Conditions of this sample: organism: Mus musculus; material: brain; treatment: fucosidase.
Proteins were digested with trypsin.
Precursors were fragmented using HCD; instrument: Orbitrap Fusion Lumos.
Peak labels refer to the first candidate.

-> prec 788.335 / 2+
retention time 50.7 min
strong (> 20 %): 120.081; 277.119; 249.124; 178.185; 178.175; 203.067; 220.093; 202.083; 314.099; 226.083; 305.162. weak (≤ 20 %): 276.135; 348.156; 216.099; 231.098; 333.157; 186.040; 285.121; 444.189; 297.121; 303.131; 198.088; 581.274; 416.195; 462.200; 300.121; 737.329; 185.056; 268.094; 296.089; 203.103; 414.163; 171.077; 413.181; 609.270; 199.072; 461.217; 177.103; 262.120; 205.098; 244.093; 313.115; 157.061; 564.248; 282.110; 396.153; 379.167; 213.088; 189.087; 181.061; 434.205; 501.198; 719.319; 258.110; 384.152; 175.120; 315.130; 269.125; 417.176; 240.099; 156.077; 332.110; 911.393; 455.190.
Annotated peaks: 120.08: imm(F) | 277.12: b2 | 249.12: a2 | 203.07: y2-17 | 220.09: y2 | 202.08: y2-18 | 226.08: internal-EN-18 | 276.14: internal-FQ | 348.16: b3 | 216.10: internal-QS | 231.10: internal-TE | 333.16: internal-GFQ | 285.12: internal-QSS-18 | 444.19: b5-18 | 303.13: internal-QSS | 198.09: internal-QS-18 | 581.27: a6 | 462.20: b5 | 737.33: b7 | 203.10: internal-TE-28 | 171.08: internal-ST-18 | 609.27: b6 | 177.10: internal-GF-28 | 262.12: internal-GGF | 205.10: internal-GF | 244.09: internal-EN | 213.09: internal-TE-18 | 189.09: internal-ST | 434.21: a5 | 719.32: b7-18 | 258.11: internal-EAG | 315.13: internal-EAGG | 240.10: internal-EAG-18 | 332.11: y3-17 | 911.39: b9
Candidate sequences:
1) FEAGGFQSSQSTENS (prob. 99%)
Modifications: none | Share of listed intensity explained: 63% | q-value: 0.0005 | Protein's organism: Mus musculus | Observed mass: 1574.655 Da